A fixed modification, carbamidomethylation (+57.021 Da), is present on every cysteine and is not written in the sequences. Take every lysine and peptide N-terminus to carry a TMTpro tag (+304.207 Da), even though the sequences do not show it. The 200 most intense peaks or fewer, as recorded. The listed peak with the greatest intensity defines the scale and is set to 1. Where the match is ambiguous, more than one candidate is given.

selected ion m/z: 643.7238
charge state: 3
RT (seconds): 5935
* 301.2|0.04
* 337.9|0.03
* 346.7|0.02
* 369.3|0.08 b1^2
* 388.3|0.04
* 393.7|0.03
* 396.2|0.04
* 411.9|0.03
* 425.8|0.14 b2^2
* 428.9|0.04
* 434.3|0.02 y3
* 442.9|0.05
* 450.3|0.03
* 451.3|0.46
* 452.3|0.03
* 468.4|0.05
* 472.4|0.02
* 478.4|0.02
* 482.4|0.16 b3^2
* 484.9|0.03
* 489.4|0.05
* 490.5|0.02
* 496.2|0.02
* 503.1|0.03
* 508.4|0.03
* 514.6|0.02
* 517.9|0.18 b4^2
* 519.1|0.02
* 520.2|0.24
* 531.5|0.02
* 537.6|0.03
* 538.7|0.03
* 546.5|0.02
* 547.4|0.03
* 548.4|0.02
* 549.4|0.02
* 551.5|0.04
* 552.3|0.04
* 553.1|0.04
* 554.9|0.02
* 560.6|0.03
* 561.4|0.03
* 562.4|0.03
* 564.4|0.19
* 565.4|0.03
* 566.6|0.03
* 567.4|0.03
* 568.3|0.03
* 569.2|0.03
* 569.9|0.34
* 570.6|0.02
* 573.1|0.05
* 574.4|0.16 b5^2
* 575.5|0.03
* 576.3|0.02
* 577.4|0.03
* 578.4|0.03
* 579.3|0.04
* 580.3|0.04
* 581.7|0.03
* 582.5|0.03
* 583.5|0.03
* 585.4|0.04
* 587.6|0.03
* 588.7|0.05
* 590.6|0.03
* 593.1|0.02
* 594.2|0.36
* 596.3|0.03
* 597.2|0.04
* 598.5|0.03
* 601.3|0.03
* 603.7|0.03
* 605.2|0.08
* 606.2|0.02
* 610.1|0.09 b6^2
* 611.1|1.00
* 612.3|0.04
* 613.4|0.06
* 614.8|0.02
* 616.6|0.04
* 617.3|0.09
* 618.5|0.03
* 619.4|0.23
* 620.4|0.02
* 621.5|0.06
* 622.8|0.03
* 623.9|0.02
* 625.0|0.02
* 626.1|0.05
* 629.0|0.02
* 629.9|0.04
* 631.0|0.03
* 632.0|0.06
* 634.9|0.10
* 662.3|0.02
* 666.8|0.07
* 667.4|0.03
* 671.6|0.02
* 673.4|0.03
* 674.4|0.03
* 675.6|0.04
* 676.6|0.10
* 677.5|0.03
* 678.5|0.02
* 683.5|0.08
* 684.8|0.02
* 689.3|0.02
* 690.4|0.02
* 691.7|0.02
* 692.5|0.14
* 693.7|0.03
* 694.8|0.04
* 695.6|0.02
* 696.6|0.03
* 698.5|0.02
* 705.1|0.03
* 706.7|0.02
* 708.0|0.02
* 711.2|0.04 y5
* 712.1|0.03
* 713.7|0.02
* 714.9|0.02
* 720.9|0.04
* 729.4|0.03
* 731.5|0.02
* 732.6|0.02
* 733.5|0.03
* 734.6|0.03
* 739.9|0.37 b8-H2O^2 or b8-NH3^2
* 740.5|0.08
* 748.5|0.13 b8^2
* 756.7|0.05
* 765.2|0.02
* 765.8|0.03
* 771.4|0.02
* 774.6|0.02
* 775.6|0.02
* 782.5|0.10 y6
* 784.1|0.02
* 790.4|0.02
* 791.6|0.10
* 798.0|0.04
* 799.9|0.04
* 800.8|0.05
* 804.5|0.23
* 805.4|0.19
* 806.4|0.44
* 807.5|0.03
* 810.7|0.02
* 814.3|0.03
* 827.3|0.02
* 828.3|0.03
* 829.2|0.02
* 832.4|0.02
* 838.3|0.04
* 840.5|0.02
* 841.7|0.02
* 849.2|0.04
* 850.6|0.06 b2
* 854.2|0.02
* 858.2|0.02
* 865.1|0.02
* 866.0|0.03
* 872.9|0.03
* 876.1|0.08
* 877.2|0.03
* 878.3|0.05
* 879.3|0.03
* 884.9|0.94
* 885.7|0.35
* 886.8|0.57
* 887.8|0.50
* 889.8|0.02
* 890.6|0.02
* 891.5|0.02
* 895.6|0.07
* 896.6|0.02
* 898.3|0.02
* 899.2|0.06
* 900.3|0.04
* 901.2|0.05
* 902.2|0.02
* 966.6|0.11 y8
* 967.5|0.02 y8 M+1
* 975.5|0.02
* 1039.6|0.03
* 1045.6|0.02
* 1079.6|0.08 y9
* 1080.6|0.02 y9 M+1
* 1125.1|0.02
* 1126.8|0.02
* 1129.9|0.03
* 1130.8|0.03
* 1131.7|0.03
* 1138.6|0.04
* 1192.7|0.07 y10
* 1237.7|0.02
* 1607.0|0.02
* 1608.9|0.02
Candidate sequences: {"KIIAIANYVCR": 0.90}
Modified residues: only the fixed ones; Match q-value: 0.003; Precursor neutral mass: 1928.150 Da; Stretches of unproven order: N7-Y8, V9-R11

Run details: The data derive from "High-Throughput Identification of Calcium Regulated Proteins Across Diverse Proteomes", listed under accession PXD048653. organism=Homo sapiens. Experimental condition: strain: HEK293T; material: cell lysate, soluble fraction after heating; treatment: thermal gradient 42-62 °C (PISA); fraction: 2. Proteolysis: trypsin. The peptide ions were fragmented by CID; the mass spectrometer was Orbitrap Eclipse. Fragment tolerance: 0.5 m/z.